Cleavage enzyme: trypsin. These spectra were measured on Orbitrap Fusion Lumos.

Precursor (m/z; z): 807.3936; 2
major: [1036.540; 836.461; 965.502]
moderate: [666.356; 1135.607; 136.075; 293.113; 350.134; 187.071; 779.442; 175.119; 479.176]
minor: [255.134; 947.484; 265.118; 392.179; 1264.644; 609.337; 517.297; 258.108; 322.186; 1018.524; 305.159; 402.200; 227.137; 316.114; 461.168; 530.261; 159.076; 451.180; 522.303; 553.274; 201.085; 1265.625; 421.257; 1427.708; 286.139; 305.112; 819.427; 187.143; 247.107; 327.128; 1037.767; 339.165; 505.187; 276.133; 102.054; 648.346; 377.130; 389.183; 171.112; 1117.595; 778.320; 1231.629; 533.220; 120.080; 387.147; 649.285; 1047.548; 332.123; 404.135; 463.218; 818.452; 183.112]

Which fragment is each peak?
y1 +R at 175.12; y2 +F at 322.19; y3 +V at 421.26; y4 +T at 522.30; y5 +S at 609.34; y6 +G at 666.36; y7 +I at 779.44; y8 +G at 836.46; y9 +E at 965.50; y10 +A at 1036.54; y11 +V at 1135.61; y12 +E at 1264.64; y13 +Y at 1427.71; b2 +GE at 187.07; b3 +Y at 350.13; b4 +E at 479.18; b6 +VA at 649.29; b7 +E at 778.32; y2-NH3 at 305.16; y6-H2O at 648.35; y8-H2O at 818.45; y8-NH3 at 819.43; y9-H2O at 947.48; y10-H2O at 1018.52; y11-H2O at 1117.60; b3-H2O at 332.12; b4-H2O at 461.17; a2 at 159.08; a4 at 451.18; int. VA at 171.11; int. AE at 201.09; int. AEG at 258.11; int. EY-CO at 265.12; int. EY at 293.11; int. YEV at 392.18; int. YEVA at 463.22; imm E at 102.05; imm F at 120.08; imm Y at 136.08

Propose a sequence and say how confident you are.
GEYEVAEGIGSTVFR
P(correct): 0.99

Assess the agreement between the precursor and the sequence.
The calculated m/z equals 807.3939; accordingly, the error equals -0.4 ppm.